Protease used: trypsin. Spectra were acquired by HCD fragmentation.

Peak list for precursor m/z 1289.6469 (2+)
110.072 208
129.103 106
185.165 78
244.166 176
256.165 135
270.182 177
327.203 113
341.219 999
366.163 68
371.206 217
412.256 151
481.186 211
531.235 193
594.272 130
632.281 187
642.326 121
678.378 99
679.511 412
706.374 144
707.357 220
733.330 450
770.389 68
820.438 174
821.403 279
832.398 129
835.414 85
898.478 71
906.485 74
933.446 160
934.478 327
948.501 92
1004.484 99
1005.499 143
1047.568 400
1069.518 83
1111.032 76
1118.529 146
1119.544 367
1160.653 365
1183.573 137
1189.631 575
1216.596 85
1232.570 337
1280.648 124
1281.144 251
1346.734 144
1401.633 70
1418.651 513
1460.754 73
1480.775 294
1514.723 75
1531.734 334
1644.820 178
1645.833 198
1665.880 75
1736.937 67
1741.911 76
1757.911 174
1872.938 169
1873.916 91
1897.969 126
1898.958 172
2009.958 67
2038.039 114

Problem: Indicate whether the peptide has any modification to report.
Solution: Yes, specifically carbamidomethylation on C20.

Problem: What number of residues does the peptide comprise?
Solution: A total of 23 residues.

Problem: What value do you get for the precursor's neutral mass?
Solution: Neutral mass: 2577.279 Da; formula: (m/z − 1.00728) × 2.

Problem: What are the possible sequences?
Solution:
- IVGAPMHDLLLWNNATVTTC(cam)HSK: secure

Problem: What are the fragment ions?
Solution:
ion	m/z
imm. H	110.07
y1-H2O	129.10
a2	185.17
b3	270.18
b4	341.22
y3	371.21
internal PMHD	481.19
y4	531.24
internal PMHDL	594.27
y5	632.28
a7	678.38
b7	706.37
internal PMHDLL	707.36
y6	733.33
b8	821.40
y7	832.40
a9	906.49
y8	933.45
b9	934.48
y9	1004.48
y17²⁺	1005.50
b10	1047.57
y19-NH3²⁺	1111.03
y10	1118.53
y19²⁺	1119.54
b11	1160.65
y21²⁺	1183.57
b22²⁺	1216.60
y11	1232.57
precursor-H2O²⁺	1280.65
precursor-NH3²⁺	1281.14
b12	1346.73
y12-NH3	1401.63
y12	1418.65
y13-NH3	1514.72
y13	1531.73
y14	1644.82
y14 M+1	1645.83
y15	1757.91
y16	1872.94

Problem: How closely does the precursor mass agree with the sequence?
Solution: The m/z should be 1289.6489 in theory, so the error is -1.5 ppm.

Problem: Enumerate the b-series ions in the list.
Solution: b3, b4, b7, b8, b9, b10, b11, b12 and b22.